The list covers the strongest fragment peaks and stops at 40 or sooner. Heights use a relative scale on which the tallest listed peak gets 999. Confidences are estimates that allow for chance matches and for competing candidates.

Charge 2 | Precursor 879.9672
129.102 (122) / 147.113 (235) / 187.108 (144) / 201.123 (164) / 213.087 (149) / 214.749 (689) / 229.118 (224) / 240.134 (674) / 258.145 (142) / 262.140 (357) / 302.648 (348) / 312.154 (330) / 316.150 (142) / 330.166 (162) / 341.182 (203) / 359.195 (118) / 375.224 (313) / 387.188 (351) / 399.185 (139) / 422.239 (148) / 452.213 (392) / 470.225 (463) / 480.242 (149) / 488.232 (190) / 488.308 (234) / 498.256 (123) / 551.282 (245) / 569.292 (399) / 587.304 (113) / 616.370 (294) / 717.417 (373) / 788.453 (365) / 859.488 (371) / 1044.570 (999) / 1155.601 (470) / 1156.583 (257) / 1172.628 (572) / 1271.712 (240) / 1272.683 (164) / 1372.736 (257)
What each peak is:
y1 +K: 147.11
y2 +D: 262.14
y3 +L: 375.22
y4 +L: 488.31
y6 +GA: 616.37
y7 +T: 717.42
y8 +A: 788.45
y9 +A: 859.49
y11 +GQ: 1044.57
y12 +Q: 1172.63
y14 +TV: 1372.74
b3 +ASV: 258.15
b4 +E: 387.19
b5 +T: 488.23
b6 +V: 587.30
y1-18: 129.10
y12-17: 1155.60
b3-18: 240.13
b5-18: 470.23
b6-18: 569.29
a4: 359.20
int SV: 187.11
int TV: 201.12
int VE: 229.12
int VET-18: 312.15
int SVE: 316.15
int VET: 330.17
Peptide call: ASVETVQGQAATGALLDK
Confidence: 0.99
Other contenders: -
Chemical formula: C74H127N21O28; Monoisotopic mass: 1757.9159 Da; Mass error: +2.2 ppm; Share of listed intensity explained: 73%; Bonds covered: 13 of 17; Source protein: transketolase (LOC100837200, I1H1V5); Taxon: Brachypodium distachyon

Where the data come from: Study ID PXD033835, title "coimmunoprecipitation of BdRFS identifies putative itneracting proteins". The biological source of the sample is Brachypodium distachyon. Co-IP eluates run briefly on 12.5% SDS-PAGE, excised as single band, reduced, alkylated, in-gel trypsin digested; nanoLC on C18 PepMap 25 cm, 30 min gradient; Q Exactive HF-X top-15 DDA with HCD. Enzyme: trypsin. Fragmentation type: HCD.